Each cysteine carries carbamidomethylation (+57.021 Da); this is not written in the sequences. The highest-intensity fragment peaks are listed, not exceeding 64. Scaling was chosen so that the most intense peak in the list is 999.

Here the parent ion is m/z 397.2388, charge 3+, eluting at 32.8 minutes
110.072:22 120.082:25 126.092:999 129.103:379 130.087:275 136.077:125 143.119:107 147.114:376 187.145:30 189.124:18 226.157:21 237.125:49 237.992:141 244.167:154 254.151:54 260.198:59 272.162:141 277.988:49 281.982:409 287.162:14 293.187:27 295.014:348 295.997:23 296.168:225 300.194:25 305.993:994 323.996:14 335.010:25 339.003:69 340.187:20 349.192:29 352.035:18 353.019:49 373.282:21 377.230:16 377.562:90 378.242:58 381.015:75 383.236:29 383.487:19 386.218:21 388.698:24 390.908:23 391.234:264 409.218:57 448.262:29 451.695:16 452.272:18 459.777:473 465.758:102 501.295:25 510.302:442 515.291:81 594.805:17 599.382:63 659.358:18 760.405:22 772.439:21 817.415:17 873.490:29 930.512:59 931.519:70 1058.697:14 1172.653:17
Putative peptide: (ac)-KTYRPELIK (confidence 0.98)
Formula: C55H92N14O15
Precursor mass error: +6.6 ppm
Intensity explained: 47%
Bonds covered: 7 of 8
Protein: D-aminoacyl-tRNA deacylase 1 (DTD1, Q8TEA8)
Position in protein: 115-123
Precursor neutral mass: 1188.695 Da
Assigned peaks: 129.103 y1-H2O+, 130.087 y1-NH3+, 136.077 imm. Y, 143.119 a1+, 147.114 y1+, 187.145 y3++, 244.167 a2+, 254.151 b2-H2O+, 260.198 y2+, 272.162 b2+, 287.162 b4-H2O++, 296.168 b4++, 300.194 y5++, 340.187 internal-PEL, 373.282 y3+, 378.242 y6++, 391.234 precursor-H2O+++, 409.218 b6++, 459.777 y7++, 465.758 b7++, 501.295 y8-H2O++, 510.302 y8++, 599.382 y5+, 930.512 b7+

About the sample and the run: Derived from Homo sapiens. The peptides result from digestion with trypsin. Fragmentation by HCD.